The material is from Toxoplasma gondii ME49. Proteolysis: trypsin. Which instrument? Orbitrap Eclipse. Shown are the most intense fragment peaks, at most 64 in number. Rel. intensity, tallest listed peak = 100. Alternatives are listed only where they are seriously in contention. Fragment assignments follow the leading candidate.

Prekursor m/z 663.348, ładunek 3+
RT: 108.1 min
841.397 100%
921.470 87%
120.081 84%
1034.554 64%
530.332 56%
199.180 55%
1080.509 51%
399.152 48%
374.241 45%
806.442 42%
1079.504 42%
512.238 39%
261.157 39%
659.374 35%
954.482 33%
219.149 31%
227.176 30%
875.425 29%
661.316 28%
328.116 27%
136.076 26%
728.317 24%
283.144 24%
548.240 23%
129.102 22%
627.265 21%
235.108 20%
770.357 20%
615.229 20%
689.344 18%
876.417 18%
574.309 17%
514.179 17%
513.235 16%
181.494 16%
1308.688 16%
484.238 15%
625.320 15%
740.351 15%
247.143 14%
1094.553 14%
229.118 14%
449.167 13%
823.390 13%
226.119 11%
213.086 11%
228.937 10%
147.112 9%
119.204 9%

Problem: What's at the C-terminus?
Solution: Residue: lysine (K).

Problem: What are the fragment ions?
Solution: 147.112 y1, 261.157 y2, 374.241 y3, 530.332 y5, 659.374 y6, 806.442 y7, 921.470 y8, 1034.554 y9, 227.176 b2, 770.357 b7, 841.397 b8, 954.482 b9, 129.102 y1-H2O, 823.390 b8-H2O, 199.180 a2, 213.086 int. DP, 229.118 int. ID, 328.116 int. DPD, 399.152 int. PDDA, 449.167 int. DFEG, 512.238 int. PDDAI, 625.320 int. PDDAII, 120.081 imm(F)

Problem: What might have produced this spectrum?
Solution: IITDPDDAIIDFEGVINK
Estimated probability: 0.99
Next best: n/a

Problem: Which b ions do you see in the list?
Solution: b2, b7, b8 and b9.

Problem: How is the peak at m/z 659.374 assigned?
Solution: It is y6 at m/z 659.374: the last 6 residues (EGVINK), charge 1+.

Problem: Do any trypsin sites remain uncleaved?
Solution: There are none.